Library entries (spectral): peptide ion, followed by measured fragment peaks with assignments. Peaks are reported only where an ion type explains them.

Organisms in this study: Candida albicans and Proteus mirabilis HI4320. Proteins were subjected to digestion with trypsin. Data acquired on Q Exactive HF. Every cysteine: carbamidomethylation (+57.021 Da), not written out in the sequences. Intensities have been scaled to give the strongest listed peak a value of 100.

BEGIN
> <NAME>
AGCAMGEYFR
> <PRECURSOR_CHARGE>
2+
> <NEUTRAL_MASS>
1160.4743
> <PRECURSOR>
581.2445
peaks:
"671.316","100" y5+
"133.043","92" immonium C(cam)
"802.356","81" y6+
"129.066","69" b2+
"873.392","62" y7+
"175.119","54" y1+
"289.097","52" b3+
"136.076","42" immonium Y
"485.252","38" y3+
"120.081","37" immonium F
"305.160","23" y2-NH3+
"318.112","15" int MGE
"572.244","14" prec-H2O++
"322.187","14" y2+
"350.136","14" int GEY
"468.221","14" y3-NH3+
"158.092","12" y1-NH3+
"261.101","12" a3+
"614.292","9" y4+
"654.289","8" y5-NH3+
"1033.427","6" y8+
"389.151","6" int AMGE
END
Confidence: 99%

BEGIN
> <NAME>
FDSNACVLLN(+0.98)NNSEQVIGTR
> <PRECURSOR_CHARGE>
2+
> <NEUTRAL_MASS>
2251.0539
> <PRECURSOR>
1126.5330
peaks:
"1232.587","100" y11+
"333.188","74" y3+
"1345.671","68" y12+
"1458.755","60" y13+
"1117.563","58" y10+
"1003.513","45" y9+
"446.272","43" y4+
"535.215","43" b5+
"673.398","35" y6+
"175.119","29" y1+
"120.081","29" immonium F
"273.119","26" int SNA
"545.340","26" y5+
"1557.826","23" y14+
"388.146","23" int DSNA
"263.102","21" b2+
"260.106","20" int CV
"202.082","19" int SN
"889.484","17" y8+
"232.111","16" int CV-CO
"1215.571","15" y11-NH3+
"1717.862","15" y15+
"373.190","14" int CVL
"446.165","12" b4-H2O+
"346.118","11" int NAC
"232.074","11" int AC
"255.108","11" int SNA-H2O
"331.142","11" int ACV
"518.192","11" b5-NH3+
"317.109","11" int DSN
"133.043","10" immonium C(cam)
"1214.573","9" y11-H2O+
"350.134","9" b3+
"316.161","9" y3-NH3+
"678.219","9" b6-NH3+
"464.176","9" b4+
"433.149","9" int SNAC
"158.092","9" y1-NH3+
"1328.630","9" y12-NH3+
"235.108","9" a2+
"1441.719","9" y13-NH3+
"429.244","9" y4-NH3+
"1100.528","9" y10-NH3+
"802.435","8" y7+
"276.165","8" y2+
"777.283","8" b7-NH3+
"986.484","7" y9-NH3+
"186.088","7" int NA
"695.246","7" b6+
"332.125","6" b3-H2O+
"517.200","6" b5-H2O+
"794.314","6" b7+
"299.098","6" int DSN-H2O
"507.222","4" a5+
"227.174","4" int LL
"184.072","4" int SN-H2O
END
Confidence: 95%

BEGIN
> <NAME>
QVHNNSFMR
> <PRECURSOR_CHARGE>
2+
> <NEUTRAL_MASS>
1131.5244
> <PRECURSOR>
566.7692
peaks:
"768.346","100" y6+
"905.405","66" y7+
"175.119","63" y1+
"210.123","37" b2-H2O+
"200.139","36" a2+
"654.304","32" y5+
"540.262","25" y4+
"252.108","23" int HN
"751.315","21" y6-NH3+
"348.169","18" b3-NH3+
"158.092","17" y1-NH3+
"120.081","14" immonium F
"347.181","12" b3-H2O+
"289.134","12" y2-NH3+
"237.133","10" int VH
"365.193","10" b3+
"349.152","8" int NSF
"453.224","8" y3+
END
Confidence: 99%